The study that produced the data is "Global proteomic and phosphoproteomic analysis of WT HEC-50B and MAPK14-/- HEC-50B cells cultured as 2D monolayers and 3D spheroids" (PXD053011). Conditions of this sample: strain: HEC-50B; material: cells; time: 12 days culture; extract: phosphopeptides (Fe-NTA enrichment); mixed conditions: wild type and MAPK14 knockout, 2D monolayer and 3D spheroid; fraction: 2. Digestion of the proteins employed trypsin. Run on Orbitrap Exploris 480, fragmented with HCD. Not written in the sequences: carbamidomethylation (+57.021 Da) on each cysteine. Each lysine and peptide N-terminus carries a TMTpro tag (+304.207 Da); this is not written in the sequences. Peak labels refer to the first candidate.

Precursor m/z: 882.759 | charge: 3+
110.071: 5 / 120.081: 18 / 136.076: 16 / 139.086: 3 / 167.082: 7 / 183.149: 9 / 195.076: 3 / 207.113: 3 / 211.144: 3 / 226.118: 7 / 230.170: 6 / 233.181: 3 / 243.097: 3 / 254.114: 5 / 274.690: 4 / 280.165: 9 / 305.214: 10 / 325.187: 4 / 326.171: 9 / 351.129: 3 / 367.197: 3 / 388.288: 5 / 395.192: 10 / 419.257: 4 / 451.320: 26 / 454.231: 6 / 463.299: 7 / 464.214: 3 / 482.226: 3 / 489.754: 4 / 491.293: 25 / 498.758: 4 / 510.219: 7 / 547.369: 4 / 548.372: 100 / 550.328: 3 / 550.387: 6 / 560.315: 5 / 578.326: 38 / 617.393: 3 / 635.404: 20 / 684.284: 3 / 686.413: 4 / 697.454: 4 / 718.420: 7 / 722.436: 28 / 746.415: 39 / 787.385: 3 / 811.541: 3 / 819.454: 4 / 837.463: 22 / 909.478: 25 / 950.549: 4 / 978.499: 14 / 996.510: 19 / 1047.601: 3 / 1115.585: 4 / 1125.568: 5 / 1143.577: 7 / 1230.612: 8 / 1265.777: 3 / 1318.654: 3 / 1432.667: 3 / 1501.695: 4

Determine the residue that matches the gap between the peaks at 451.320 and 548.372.
The observed gap, 97.052, agrees with the residue mass of proline (P), 97.053.

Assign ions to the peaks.
451.32,y1 +K
548.37,y2 +P
274.69,y2++
635.40,y3 +S
722.44,y4 +S
837.46,y5 +D
950.55,y6 +L
1047.60,y7 +P
491.29,b1 +W
578.33,b2 +S
746.42,b4 +PA
909.48,b5 +Y
996.51,b6 +S
1143.58,b7 +F
1230.61,b8 +S
1432.67,b10 +SD
617.39,y3-H2O
819.45,y5-H2O
560.32,b2-H2O
978.50,b6-H2O
1125.57,b7-H2O
1501.70,b11-H3PO4
463.30,a1
550.33,a2
718.42,a4
1115.59,a7
183.15,int. PL-CO
211.14,int. PL
326.17,int. PLD
120.08,immonium F
136.08,immonium Y
305.21,cleaved tag

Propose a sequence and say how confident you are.
WSPAYSFSSDS(ph)PLDSSPK
ID confidence: very likely, 95%